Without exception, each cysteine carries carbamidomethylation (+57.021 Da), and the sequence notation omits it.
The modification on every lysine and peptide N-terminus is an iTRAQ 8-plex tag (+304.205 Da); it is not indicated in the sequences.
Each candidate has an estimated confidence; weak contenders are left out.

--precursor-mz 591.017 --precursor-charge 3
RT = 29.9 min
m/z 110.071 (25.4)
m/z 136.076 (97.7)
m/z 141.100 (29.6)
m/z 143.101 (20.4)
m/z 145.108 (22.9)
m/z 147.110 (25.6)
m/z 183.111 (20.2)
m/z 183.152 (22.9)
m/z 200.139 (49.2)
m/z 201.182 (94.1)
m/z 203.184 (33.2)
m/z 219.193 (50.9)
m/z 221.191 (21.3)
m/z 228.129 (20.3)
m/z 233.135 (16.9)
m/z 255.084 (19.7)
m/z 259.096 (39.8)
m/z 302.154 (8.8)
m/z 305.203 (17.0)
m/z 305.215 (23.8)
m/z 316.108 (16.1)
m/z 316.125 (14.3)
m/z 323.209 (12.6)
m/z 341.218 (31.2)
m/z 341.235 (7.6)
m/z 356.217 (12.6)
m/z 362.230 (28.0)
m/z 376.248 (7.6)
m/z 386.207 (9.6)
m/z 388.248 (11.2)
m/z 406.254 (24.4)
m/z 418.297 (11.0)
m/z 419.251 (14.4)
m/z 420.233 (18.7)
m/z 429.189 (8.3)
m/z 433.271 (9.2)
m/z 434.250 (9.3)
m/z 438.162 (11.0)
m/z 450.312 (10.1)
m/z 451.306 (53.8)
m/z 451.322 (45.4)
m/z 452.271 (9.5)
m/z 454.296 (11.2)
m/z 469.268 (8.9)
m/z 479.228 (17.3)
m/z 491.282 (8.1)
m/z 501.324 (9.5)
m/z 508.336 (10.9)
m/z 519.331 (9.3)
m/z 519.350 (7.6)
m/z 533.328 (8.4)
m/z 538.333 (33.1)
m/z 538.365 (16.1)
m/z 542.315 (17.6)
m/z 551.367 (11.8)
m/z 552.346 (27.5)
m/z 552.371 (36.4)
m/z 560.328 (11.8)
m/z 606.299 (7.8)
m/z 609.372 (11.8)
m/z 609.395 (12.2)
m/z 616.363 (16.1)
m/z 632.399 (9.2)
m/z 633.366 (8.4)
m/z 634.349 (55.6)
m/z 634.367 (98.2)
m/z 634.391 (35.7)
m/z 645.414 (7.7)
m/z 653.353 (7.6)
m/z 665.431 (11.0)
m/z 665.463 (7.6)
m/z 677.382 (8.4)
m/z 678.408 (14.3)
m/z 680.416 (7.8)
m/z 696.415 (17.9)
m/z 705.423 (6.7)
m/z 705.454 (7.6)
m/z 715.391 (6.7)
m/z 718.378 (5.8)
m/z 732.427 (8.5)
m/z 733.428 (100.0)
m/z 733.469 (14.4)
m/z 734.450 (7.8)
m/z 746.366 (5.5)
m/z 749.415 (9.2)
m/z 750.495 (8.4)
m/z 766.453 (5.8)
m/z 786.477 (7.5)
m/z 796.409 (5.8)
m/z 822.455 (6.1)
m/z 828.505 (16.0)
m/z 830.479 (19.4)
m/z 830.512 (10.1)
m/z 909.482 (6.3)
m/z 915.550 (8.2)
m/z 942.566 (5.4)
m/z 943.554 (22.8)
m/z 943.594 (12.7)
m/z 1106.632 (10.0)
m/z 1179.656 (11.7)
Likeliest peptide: TLDVPIYITK
Confidence: almost certain
Other contenders: none in contention
Formula: C69[13C]14H139N17[15N]2O22
Share of listed intensity explained: 26%
Cleavages seen: 9 of 9
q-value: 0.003
Residues whose order the peaks leave open: none
Annotated peaks:
m/z 451.32: y1
m/z 552.37: y2
m/z 665.46: y3
m/z 828.51: y4
m/z 406.25: b1
m/z 519.35: b2
m/z 634.37: b3
m/z 733.43: b4
m/z 830.48: b5
m/z 943.59: b6
m/z 1106.63: b7
m/z 501.32: b2-H2O
m/z 616.36: b3-H2O
m/z 491.28: int IYIT
m/z 136.08: imm Y

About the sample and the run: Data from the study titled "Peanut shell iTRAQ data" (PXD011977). The sample was obtained from Arachis hypogaea. Conditions of this sample: run type: fraction series; material: shell; extract: high-pH reversed-phase peptide fraction; itraq channels: mixed treatment conditions. Digestion enzyme: trypsin. Measurements were performed with TripleTOF 5600 as the instrument.